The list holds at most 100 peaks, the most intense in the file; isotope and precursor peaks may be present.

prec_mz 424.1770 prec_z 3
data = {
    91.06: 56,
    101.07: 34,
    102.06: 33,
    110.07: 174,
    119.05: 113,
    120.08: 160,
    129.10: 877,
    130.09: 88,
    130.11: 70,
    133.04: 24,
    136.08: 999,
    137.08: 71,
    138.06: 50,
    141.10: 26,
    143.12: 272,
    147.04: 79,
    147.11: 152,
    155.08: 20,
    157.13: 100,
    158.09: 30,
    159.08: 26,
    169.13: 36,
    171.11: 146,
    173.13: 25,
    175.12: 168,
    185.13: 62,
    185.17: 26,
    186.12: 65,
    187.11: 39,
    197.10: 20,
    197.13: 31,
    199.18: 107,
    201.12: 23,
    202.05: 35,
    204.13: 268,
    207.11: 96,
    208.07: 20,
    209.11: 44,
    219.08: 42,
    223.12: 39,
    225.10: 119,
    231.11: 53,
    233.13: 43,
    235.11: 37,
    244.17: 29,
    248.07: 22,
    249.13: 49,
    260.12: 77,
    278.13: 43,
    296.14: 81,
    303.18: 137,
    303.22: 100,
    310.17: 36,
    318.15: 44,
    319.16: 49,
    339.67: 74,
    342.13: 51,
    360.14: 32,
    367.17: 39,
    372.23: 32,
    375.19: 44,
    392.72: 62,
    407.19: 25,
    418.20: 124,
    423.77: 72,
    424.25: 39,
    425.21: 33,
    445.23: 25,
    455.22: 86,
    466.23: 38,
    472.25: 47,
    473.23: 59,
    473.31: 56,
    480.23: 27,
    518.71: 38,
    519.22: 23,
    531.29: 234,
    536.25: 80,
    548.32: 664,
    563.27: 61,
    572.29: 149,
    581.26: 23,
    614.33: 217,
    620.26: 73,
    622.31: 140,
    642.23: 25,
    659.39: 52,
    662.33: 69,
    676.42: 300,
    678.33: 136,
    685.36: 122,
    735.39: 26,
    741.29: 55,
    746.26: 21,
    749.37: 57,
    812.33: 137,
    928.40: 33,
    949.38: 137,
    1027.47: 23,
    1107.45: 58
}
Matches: {"YASHAC(cam)DFDGK": 0.99}
Formula: C54H75N15O19S
Source protein: 1,3-beta-glucanosyltransferase (SMACR_05105, A0A8S8ZMX4)
Precursor neutral mass: 1269.509 Da
Stretches of unproven order: none
Assigned peaks: 110.07 is Imm-H; 120.08 is Imm-F; 129.10 is y1-H2O; 130.09 is y1-NH3; 130.11 is y1-H2O isotope; 133.04 is Imm-C(cam); 136.08 is Imm-Y; 137.08 is Imm-Y isotope; 147.11 is y1; 186.12 is y2-H2O; 187.11 is y2-NH3; 204.13 is y2; 207.11 is a2; 235.11 is b2; 278.13 is int. ASH-H2O; 296.14 is int. ASH; 319.16 is y3; 367.17 is int. ASHA; 466.23 is y4; 518.71 is y9 2+; 581.26 is y5; 741.29 is y6; 812.33 is y7; 949.38 is y8; 1107.45 is y10

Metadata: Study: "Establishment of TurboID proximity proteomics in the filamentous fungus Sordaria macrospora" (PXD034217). The specimen is from Sordaria macrospora. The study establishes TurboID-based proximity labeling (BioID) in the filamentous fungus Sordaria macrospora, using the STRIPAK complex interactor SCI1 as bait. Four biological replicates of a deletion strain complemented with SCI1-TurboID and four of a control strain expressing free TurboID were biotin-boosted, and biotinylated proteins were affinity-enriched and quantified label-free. Experimental condition: material: mycelium; medium: Sordaria Westergaard's medium with 50 nM biotin and 40 mg/L arginine; time: 4 days growth; treatment: biotin boost 10 µM, 30 min; extract: biotin affinity purification (Strep-Tactin). Proteolysis was carried out with trypsin. Instrument of acquisition: Q Exactive HF. These are deconvoluted peaks, so an ion of higher charge, the precursor included, can appear at its 1+ m/z.